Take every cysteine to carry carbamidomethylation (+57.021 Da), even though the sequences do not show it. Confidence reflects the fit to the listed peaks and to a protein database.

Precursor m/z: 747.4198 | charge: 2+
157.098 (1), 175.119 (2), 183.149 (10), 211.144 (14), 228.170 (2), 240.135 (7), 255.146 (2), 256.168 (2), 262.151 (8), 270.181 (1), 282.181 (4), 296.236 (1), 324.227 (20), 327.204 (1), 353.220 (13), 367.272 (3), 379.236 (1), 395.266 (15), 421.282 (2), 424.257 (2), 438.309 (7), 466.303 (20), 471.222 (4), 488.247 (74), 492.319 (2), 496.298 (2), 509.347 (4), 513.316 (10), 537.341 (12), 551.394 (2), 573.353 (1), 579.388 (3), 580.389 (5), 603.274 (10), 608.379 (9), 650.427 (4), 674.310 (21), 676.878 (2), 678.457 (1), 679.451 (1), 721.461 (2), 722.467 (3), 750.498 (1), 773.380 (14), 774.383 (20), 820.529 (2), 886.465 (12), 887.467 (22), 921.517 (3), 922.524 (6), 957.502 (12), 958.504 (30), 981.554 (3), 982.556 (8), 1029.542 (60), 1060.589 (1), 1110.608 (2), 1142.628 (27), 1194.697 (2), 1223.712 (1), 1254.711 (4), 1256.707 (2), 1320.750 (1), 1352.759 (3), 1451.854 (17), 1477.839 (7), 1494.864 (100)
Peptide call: AAPLLAALVADPESR (0.99)
Elemental formula: C66H112N18O21
Matched intensity: 42%
Ion assignments:
* 488.247 = y4
* 674.310 = y6
* 466.303 = b5
* 324.227 = internal PLL
* 395.266 = internal APLL
* 773.380 = y7
* 353.220 = b4
* 957.502 = y9
* 537.341 = b6
* 886.465 = y8
* 603.274 = y5
* 608.379 = b7
* 262.151 = y2
* 438.309 = a5
* 240.135 = b3
* 282.181 = internal APL
* 1254.711 = y12
* 471.222 = y4-NH3
* 509.347 = a6
* 579.388 = internal PLLAAL
* 175.119 = y1
* 721.461 = b8
* 256.168 = internal LAA
* 820.529 = b9

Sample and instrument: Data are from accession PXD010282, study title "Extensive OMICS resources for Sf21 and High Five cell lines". The study's record names Spodoptera frugiperda and Trichoplusia ni. Experimental condition: strain: High Five; material: cells; extract: tryptic peptides, high pH reversed-phase prefractionated; method: MaxQuant Andromeda peak list, HCD FTMS. Proteolytic enzyme: trypsin. Fragment peaks have been charge-reduced to 1+ wherever their charge could be determined.